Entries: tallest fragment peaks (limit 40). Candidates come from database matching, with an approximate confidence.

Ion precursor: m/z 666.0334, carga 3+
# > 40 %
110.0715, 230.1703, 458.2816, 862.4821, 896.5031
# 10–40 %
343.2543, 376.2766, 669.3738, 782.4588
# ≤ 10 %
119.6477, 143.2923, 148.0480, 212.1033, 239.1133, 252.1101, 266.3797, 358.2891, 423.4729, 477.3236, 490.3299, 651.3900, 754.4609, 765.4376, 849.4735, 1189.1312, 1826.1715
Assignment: [TMT6plex]-LDPNLNHTPNSSTK[TMT6plex], probability 99%
Theoretical neutral mass: 1995.0791 Da | Error: -0.4 ppm | From protein: Focal adhesion kinase 1 (PTK2, Q05397) | Position in protein: 6-19 | Precursor neutral mass: 1995.078 Da | Specificity: one end was not made by the enzyme | Order not fixed by the main ion series: P3-N4, H7-T8
Fragment assignments: 110.0715 Imm-H, 212.1033 int. PN, 230.1703 tag ion, 239.1133 int. HT, 252.1101 int. NH, 343.2543 b1+, 376.2766 y1+, 458.2816 b2+, 477.3236 y2+, 651.3900 y4+, 669.3738 b4+, 754.4609 a5+, 765.4376 y5+, 782.4588 b5+, 862.4821 y6+, 896.5031 b6+

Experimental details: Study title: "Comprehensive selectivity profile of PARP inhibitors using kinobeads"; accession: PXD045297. The biological material was derived from Homo sapiens. Sample details: material: lysate mix of HEK293, K-562, HepG2 cells and placenta; method: kinobeads pull-down, TMT labelled. The protease used was trypsin.